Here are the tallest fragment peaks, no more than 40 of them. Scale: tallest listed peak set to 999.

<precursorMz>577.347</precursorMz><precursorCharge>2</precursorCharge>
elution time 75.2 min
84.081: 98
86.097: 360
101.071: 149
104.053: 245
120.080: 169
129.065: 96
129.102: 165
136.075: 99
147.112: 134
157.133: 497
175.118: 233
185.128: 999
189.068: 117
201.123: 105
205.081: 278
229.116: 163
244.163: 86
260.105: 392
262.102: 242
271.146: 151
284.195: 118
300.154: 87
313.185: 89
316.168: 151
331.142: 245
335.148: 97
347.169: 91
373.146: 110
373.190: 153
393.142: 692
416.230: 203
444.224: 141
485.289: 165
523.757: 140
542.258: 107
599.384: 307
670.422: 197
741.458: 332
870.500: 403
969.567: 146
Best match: ALVEAAPK[+57.0215]AVK
Estimated probability: 70%
Measured neutral mass: 1152.679 Da
Labelled peaks: y1 (147.112), y5 (599.384), y6 (670.422), y7 (741.458), y8 (870.500), y9 (969.567), y9^2 (485.289), b2 (185.128), b3 (284.195), y1-H2O (129.102), a2 (157.133), internal VE-CO (201.123), internal VE (229.116), internal VEA (300.154), imm(K-NH3) (84.081), imm(L/I) (86.097)

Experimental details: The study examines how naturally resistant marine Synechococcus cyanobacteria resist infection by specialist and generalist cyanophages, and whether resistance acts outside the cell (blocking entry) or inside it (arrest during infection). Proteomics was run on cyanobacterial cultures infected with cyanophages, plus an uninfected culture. Enzymatic digestion was performed using trypsin. Note that the data were acquired on Q Exactive with HCD fragmentation.